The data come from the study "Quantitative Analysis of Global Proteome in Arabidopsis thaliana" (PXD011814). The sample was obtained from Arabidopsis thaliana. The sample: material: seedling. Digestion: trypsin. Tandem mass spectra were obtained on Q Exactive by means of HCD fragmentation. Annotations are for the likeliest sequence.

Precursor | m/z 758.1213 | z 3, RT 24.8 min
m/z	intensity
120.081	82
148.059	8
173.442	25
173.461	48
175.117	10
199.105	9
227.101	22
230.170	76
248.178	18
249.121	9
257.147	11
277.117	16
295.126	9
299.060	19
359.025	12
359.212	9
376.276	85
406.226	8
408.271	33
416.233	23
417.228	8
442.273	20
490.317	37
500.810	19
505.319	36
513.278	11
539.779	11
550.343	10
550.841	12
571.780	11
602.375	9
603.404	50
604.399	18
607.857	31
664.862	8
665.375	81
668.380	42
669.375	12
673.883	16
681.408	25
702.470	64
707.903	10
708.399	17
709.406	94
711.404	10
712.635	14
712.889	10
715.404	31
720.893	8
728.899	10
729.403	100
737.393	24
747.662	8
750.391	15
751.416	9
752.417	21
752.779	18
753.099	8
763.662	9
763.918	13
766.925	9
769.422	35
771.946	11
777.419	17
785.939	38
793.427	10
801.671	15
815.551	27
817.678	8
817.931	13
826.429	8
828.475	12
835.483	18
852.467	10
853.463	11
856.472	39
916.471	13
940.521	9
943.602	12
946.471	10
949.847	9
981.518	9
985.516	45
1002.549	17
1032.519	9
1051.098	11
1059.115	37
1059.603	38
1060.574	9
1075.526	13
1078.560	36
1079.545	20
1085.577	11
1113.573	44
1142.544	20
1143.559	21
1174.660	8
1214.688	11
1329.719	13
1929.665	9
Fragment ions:
376.28,y1
490.32,y2
603.40,y3
702.47,y4
943.60,y6
815.55,b3
408.27,b3(2+)
500.81,b5(2+)
550.34,b6(2+)
607.86,b7(2+)
1329.72,b8
665.38,b8(2+)
729.40,b9(2+)
785.94,b10(2+)
835.48,b11(2+)
720.89,b9-17(2+)
777.42,b10-17(2+)
940.52,b13-17(2+)
230.17,intact tag
550.84,b6(2+) iso1
Candidate: [TMT6plex]-LK[TMT6plex]DANVDDQIVLNK[TMT6plex]
Confidence in the match: secure, 99%
Calculated monoisotopic mass: 2271.3407 Da | Error: +0.6 ppm | Share of listed intensity explained: 33% | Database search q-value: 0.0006 | Residues whose order the peaks leave open: L1-D3, A4-N5